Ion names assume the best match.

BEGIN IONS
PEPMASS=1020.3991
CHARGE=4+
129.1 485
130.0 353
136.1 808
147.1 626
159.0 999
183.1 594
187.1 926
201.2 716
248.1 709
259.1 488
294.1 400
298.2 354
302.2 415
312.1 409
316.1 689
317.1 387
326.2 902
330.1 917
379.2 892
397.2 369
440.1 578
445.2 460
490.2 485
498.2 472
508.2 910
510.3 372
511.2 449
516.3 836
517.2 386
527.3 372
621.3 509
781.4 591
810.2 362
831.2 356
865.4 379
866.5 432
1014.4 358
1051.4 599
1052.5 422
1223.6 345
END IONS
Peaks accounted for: no assignments
Ranked matches: unassigned
Measured neutral mass: 4077.567 Da

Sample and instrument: Organism(s): Mus musculus. Source instrument: Orbitrap Fusion Lumos. Fragment tolerance: 0.5 m/z.